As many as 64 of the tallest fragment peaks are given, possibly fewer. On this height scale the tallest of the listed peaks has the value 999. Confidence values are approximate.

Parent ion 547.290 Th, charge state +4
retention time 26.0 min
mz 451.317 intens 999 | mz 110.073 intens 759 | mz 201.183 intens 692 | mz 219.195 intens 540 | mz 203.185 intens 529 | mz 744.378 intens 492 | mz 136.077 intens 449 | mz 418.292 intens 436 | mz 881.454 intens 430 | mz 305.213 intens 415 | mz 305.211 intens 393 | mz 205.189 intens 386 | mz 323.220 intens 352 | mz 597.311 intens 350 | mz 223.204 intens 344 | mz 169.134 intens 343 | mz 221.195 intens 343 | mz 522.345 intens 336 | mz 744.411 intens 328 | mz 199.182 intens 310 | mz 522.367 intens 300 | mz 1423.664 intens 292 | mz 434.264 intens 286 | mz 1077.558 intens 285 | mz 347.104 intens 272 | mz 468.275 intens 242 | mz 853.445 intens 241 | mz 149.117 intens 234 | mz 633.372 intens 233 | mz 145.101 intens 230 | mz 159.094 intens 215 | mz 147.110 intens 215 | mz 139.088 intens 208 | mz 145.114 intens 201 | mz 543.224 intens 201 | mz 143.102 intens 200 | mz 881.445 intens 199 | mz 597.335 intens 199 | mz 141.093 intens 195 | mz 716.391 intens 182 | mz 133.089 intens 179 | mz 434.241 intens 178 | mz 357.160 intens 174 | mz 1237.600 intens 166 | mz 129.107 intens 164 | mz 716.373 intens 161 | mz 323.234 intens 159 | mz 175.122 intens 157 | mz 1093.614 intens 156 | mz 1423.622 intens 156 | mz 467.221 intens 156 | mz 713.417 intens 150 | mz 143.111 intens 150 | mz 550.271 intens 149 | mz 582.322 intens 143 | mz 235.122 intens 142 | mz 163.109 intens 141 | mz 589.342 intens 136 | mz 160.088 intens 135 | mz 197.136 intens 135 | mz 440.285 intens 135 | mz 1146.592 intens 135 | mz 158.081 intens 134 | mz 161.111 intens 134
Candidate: (itraq8)-YEFHPVC(cam)ADLQAK(itraq8)
ID confidence: 0.99
Mods: an iTRAQ 8-plex tag on the N-terminus, carbamidomethylation on C7 and an iTRAQ 8-plex tag on K13; Share of listed intensity explained: 34%; Bond coverage: 9 of 12; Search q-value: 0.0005; From protein: Coiled-coil-helix-coiled-coil-helix domain containing 3 (CHCHD3, A0ABI7WKS1); Protein's organism: Felis catus
Identified fragments: 110.073 (imm(H)), 136.077 (imm(Y)), 305.213 (cleaved tag), 357.160 (internal PVC(cam)), 440.285 (a1), 451.317 (y1), 468.275 (b1), 522.345 (y2), 543.224 (internal PVC(cam)AD), 597.311 (b2), 716.391 (a3), 744.378 (b3), 853.445 (a4), 881.445 (b4), 1077.558 (b6), 1237.600 (b7), 1423.664 (b9)

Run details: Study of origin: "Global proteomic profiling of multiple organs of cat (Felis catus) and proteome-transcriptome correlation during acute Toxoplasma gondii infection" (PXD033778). The specimen is from Felis catus. The sample: time: 7 days post-infection. Peptides were generated by digestion with trypsin. Acquisition was done on TripleTOF 5600.